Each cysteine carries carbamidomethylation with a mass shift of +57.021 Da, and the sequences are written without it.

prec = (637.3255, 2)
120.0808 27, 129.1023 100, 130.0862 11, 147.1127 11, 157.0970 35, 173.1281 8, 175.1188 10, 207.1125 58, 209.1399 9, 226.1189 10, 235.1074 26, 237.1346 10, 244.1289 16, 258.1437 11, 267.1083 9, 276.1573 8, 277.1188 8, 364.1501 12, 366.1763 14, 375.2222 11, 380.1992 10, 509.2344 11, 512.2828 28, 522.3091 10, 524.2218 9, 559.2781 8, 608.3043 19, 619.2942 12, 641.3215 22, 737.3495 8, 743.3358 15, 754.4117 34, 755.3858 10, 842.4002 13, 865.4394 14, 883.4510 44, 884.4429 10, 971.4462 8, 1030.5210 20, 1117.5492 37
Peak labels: 129.1023 -> a(2)+, 207.1125 -> int. SF-CO, 883.4510 -> y(7)+, 1117.5492 -> y(9)+, 157.0970 -> b(2)+, 754.4117 -> y(6)+, 512.2828 -> y(4)+, 120.0808 -> imm(F), 235.1074 -> int. SF, 641.3215 -> y(5)+, 1030.5210 -> y(8)+, 244.1289 -> b(3)+, 366.1763 -> int. EHV, 865.4394 -> y(7)-H2O+, 364.1501 -> int. SFE, 375.2222 -> y(3)+, 258.1437 -> y(2)-H2O+, 147.1127 -> y(1)+, 509.2344 -> int. EIEH, 130.0862 -> y(1)-NH3+, 226.1189 -> b(3)-H2O+, 237.1346 -> int. HV, 209.1399 -> int. HV-CO, 267.1083 -> int. EH, 277.1188 -> int. FE, 276.1573 -> y(2)+, 559.2781 -> y(9)++
Rank 1: GVSFEIEHVEK (very strong, 99%)
Mods: none | Molecular formula: C57H88N14O19 | Monoisotopic mass: 1272.6350 Da | Error: +1.1 ppm | Backbone bonds with an ion: 9 of 10 | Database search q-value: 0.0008 | From protein: Stringent starvation protein A (sspA, P0ACA5) | Protein positions: 33-43 | Species: Escherichia coli | Observed mass: 1272.636 Da | Order not fixed by the main ion series: G1-V2

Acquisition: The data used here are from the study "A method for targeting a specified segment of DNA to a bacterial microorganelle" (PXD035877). Source organism: Escherichia coli. Recorded for this sample: strain: JW0336 (Keio collection, lacI deletion); material: affinity-purified Pdu microcompartments; treatment: L-arabinose induction; dose: 0.4% L-arabinose; time: 1 h induction; medium: M9 minimal medium with 0.2% glucose; extract: SDS-PAGE gel band tryptic digest; method: nanoLC C18, solariX XR FT-ICR, HCD MS/MS. Protease used: trypsin. Fragmentation was carried out by HCD.